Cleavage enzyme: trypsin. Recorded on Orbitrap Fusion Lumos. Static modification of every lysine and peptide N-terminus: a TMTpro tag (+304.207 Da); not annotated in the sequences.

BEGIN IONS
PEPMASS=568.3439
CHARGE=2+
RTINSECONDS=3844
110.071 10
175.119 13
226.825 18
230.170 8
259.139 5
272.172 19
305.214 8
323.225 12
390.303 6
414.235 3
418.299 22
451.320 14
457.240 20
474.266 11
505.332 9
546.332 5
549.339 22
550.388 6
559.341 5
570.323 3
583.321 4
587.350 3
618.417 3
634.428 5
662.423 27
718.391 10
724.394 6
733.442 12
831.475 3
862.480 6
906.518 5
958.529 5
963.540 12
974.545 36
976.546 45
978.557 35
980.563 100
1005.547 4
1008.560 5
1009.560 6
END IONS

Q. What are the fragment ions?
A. 175.12 [y_1] | 259.14 [y_2-NH3] | 305.21 [intact tag] | 390.30 [a_1] | 418.30 [b_1] | 457.24 [y_4-NH3] | 474.27 [y_4] | 549.34 [b_2] | 559.34 [prec-H2O^2+] | 570.32 [y_5-NH3] | 587.35 [y_5] | 634.43 [a_3] | 662.42 [b_3] | 718.39 [y_6]

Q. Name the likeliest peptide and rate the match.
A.
1. LMLPTTR (fairly confident)

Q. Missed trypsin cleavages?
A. No missed sites.

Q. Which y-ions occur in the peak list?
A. y1, y4, y5 and y6.